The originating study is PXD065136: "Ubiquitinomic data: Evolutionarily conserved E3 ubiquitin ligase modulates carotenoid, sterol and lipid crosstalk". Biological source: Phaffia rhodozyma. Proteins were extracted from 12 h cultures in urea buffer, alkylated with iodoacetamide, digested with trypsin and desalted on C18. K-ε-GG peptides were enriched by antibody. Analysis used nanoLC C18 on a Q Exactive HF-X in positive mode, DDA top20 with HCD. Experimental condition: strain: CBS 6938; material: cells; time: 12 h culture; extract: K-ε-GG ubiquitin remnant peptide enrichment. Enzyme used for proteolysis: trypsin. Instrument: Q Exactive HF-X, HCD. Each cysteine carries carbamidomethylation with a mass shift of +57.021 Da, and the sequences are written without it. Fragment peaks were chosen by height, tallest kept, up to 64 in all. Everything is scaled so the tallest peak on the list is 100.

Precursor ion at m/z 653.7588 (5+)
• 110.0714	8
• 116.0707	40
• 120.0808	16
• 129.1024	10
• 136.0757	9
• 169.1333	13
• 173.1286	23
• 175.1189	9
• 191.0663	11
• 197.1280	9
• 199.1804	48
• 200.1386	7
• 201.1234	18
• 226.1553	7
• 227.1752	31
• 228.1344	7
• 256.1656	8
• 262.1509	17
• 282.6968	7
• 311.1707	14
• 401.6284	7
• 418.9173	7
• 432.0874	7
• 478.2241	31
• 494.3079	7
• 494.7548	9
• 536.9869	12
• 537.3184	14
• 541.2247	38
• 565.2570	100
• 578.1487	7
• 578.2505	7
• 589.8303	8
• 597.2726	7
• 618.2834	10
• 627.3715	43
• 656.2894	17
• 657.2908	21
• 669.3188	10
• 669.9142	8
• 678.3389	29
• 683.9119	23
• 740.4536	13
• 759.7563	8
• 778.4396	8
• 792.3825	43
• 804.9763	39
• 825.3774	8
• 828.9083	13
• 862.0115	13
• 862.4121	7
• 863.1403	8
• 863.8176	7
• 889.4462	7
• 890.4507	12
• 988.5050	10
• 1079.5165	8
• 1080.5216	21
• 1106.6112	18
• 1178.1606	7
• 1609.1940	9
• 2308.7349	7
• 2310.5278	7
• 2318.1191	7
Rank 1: LGPKKPLPDAVHILEPK[+114.0429]EEAPVNISSESR
Posterior probability: 90%
Mass error: +1.9 ppm | Intensity explained: 61% | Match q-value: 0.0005 | Protein's organism: Phaffia rhodozyma | Neutral mass: 3263.758 Da | Residues whose order the peaks leave open: L1-H12, P16-A20, P21-V22, S26-E27
Ions assigned:
110.0714: imm. H
169.1333: internal PV-CO
173.1286: internal IS-CO
175.1189: y1
197.1280: internal PV
199.1804: internal IL-CO
200.1386: internal NI-CO
201.1234: internal IS
226.1553: internal PK
227.1752: internal IL
228.1344: internal NI
262.1509: y2
311.1707: internal PVN
478.2241: y4
494.7548: y9²⁺
536.9869: b15³⁺
537.3184: b15³⁺ iso1
565.2570: y5
627.3715: b12²⁺
669.3188: internal PK[+114.0429]EEA
678.3389: y6
683.9119: b13²⁺
740.4536: b14²⁺
759.7563: b20³⁺
792.3825: y7
804.9763: b15²⁺
828.9083: y14²⁺
863.1403: b23³⁺
988.5050: y9